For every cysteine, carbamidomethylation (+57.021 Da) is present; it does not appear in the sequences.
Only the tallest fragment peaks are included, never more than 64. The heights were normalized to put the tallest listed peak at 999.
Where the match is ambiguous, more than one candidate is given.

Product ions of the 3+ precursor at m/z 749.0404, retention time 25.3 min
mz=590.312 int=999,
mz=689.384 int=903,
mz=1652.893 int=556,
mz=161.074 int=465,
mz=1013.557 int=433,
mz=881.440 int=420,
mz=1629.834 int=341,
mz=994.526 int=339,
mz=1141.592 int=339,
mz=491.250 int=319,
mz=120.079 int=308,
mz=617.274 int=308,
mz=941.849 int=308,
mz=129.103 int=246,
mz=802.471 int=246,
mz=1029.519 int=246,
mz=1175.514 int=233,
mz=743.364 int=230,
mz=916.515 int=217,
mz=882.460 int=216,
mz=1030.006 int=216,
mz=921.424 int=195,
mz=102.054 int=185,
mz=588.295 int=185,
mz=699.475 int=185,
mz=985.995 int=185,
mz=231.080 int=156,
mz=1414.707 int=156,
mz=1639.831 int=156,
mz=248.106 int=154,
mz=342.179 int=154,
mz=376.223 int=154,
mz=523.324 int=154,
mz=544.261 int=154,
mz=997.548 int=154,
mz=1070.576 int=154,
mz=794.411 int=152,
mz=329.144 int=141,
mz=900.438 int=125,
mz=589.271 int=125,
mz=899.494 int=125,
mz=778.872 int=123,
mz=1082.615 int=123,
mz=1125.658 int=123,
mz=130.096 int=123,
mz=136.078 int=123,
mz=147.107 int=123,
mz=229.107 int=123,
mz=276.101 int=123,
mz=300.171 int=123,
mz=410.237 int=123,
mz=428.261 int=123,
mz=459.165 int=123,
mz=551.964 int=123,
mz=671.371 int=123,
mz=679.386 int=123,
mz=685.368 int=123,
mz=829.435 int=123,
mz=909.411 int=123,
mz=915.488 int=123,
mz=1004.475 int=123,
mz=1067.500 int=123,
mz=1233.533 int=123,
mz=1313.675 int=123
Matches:
  KIWCFGPDGNGPNLVVDQTK, 99%
Modifications: only the fixed ones
Mass error: -0.2 ppm
Share of listed intensity explained: 42%
Bond coverage: 11 of 19
Marked peaks:
imm(F)	120.079
y1-H2O+	129.103
y3+	376.223
b3+	428.261
y4+	491.250
internal PNLVV	523.324
b4+	588.295
y5+	590.312
y6-H2O+	671.371
y6+	689.384
precursor-NH3+++	743.364
b14++	778.872
y7+	802.471
y8-NH3+	899.494
y17-H2O++	900.438
y17++	909.411
y8+	916.515
b8+	1004.475
y9+	1013.557
y10+	1070.576
b10+	1175.514
y16-H2O+	1639.831

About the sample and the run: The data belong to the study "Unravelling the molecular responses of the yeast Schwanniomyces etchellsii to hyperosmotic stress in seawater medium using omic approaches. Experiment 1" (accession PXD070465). Sample details: organism: Schwanniomyces etchellsii; strain: CECT 11406; material: yeast cells. The proteins had been digested by trypsin. Instrument: TripleTOF 6600+.